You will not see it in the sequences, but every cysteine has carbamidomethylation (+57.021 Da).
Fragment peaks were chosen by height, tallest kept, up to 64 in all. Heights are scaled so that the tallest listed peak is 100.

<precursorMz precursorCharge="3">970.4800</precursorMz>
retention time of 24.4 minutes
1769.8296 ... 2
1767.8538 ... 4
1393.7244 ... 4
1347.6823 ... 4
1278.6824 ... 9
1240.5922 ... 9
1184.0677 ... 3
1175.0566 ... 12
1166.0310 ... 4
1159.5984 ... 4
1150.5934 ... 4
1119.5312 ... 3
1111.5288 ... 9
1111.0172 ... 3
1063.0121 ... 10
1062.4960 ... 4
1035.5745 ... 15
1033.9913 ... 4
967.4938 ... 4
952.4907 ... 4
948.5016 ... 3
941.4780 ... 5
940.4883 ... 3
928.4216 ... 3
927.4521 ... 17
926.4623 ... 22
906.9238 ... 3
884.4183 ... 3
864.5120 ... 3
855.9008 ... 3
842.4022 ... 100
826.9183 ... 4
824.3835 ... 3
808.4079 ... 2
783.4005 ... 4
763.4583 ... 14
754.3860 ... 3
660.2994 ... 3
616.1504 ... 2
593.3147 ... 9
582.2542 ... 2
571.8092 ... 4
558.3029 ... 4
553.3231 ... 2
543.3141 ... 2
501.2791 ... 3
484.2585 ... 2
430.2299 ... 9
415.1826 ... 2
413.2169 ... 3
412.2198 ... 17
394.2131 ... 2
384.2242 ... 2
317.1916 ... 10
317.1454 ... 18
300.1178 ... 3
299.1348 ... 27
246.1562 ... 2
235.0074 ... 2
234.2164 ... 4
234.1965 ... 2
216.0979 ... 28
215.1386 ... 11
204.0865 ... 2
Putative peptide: SQTLIQNGGEIDCVDKDGNTPLHVAAR with an M+1 precursor (confidence 70%); else SQTLIQ(deam)NGGEIDCVDKDGNTPLHVAAR (confidence 10%); else SQTLIQN(deam)GGEIDCVDKDGNTPLHVAAR (confidence 5%)
Protein's organism: Homo sapiens
Ion assignments (first sequence): 246.1562 (y2) | 317.1916 (y3) | 553.3231 (y5) | 763.4583 (y7) | 864.5120 (y8) | 1035.5745 (y10) | 1150.5934 (y11) | 1278.6824 (y12) | 1393.7244 (y13) | 826.9183 (y15^2+) | 1767.8538 (y16) | 884.4183 (y16^2+) | 1033.9913 (y19^2+) | 1062.4960 (y20^2+) | 1119.5312 (y21^2+) | 216.0979 (b2) | 317.1454 (b3) | 430.2299 (b4) | 543.3141 (b5) | 1111.0172 (y21-NH3^2+) | 1175.0566 (y22-NH3^2+) | 299.1348 (b3-H2O) | 300.1178 (b3-NH3) | 412.2198 (b4-H2O) | 928.4216 (b17-H2O^2+) | 215.1386 (int TL) | 413.2169 (int IQNG) | 415.1826 (int GEID)

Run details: The material is from Homo sapiens. Proteolysis: trypsin. The method of fragmentation was HCD.